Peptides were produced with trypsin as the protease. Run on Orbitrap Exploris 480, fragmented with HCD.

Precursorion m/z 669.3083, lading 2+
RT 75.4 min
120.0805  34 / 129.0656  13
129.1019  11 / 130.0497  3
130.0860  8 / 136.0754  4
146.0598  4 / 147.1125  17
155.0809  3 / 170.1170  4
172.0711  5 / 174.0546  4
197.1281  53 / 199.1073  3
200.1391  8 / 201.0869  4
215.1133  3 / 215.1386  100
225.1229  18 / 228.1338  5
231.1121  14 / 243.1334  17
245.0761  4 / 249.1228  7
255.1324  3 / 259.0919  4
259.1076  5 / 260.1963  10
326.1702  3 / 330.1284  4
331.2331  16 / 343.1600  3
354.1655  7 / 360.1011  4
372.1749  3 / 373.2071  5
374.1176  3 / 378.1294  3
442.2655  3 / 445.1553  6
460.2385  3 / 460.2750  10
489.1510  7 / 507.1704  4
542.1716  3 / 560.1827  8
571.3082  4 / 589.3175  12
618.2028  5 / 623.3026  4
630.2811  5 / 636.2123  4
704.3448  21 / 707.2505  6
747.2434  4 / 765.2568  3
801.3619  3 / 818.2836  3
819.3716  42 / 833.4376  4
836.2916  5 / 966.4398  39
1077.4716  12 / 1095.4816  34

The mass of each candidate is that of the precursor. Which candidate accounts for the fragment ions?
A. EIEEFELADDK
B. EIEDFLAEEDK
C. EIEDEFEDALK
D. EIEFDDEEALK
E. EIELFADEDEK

Choice D (EIEFDDEEALK). Matched b and y ion counts: 5 for A, 6 for B, 7 for C, 11 for D and 5 for E.

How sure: 99%
Marked peaks:
- imm F, 120.0805
- y1-H2O, 129.1019
- y1-NH3, 130.0860
- y1, 147.1125
- int(EA), 201.0869
- a2, 215.1386
- b2-H2O, 225.1229
- b2, 243.1334
- int(DE), 245.0761
- int(EE), 259.0919
- y2, 260.1963
- int(EEA), 330.1284
- y3, 331.2331
- b3-H2O, 354.1655
- int(DDE), 360.1011
- b3, 372.1749
- int(DEE), 374.1176
- int(FDD), 378.1294
- y4-H2O, 442.2655
- int(DEEA), 445.1553
- y4, 460.2750
- int(EFDD), 507.1704
- y5-H2O, 571.3082
- y5, 589.3175
- y6, 704.3448
- y7-H2O, 801.3619
- y7, 819.3716
- y8, 966.4398
- y9-H2O, 1077.4716
- y9, 1095.4816